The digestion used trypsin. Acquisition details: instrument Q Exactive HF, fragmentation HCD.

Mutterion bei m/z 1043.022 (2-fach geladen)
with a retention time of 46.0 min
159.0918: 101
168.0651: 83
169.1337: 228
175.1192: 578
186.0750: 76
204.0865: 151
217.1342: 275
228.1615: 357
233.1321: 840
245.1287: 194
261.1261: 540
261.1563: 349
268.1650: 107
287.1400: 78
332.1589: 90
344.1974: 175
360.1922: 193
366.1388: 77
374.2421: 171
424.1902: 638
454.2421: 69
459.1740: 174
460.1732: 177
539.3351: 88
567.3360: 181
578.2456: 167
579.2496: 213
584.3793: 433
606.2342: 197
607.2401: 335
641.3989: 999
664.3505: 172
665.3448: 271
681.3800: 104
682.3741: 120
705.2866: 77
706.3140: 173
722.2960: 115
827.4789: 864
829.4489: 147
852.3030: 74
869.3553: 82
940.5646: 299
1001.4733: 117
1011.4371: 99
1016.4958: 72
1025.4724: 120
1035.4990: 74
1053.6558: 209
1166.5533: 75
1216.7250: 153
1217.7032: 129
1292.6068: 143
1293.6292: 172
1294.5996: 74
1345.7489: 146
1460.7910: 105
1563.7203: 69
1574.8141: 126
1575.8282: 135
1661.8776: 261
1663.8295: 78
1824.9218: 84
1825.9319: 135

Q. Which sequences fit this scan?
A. M[+15.9949]LYSNDEYLIWGPLINK (confidence 99%)

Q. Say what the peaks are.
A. 261.1563 is y2; 374.2421 is y3; 584.3793 is y5; 641.3989 is y6; 827.4789 is y7; 940.5646 is y8; 1053.6558 is y9; 1216.7250 is y10; 1345.7489 is y11; 1460.7910 is y12; 1574.8141 is y13; 1661.8776 is y14; 261.1261 is b2; 424.1902 is b3; 1824.9218 is b15; 360.1922 is b3-CH4SO; 852.3030 is b7-NH3; 233.1321 is a2; 268.1650 is internal GPL; 159.0918 is Imm-W; 1575.8282 is y13 M+1; 1825.9319 is b15 M+1

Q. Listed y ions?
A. y2, y3, y5, y6, y7, y8, y9, y10, y11, y12, y13 and y14.

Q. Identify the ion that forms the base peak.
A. The peak at m/z 641.3989 comes from y6, that is, the last 6 residues (GPLINK), charge 1+.